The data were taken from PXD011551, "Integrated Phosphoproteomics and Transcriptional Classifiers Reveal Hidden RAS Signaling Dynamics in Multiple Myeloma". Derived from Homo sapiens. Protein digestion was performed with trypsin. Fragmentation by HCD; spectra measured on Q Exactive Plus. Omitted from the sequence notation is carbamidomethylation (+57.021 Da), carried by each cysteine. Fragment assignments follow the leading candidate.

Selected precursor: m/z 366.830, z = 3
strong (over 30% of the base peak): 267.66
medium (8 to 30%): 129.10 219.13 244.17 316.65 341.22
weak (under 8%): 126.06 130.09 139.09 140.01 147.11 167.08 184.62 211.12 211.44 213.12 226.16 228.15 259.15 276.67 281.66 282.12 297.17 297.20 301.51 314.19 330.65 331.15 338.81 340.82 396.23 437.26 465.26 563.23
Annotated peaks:
  129.10 y_1-H2O
  130.09 y_1-NH3
  147.11 y_1
  211.12 b_2-NH3
  226.16 y_2-H2O
  228.15 b_2
  244.17 y_2
  282.12 b_5-H3PO4++
  297.17 b_3-H3PO4
  330.65 b_6-H3PO4++
  341.22 y_3
  396.23 b_4-H3PO4
  563.23 b_5-H3PO4
Ranked matches: {"ARS(ph)VS(ph)PPPK": "near certain"}
Molecular formula: C41H73N13O18P2
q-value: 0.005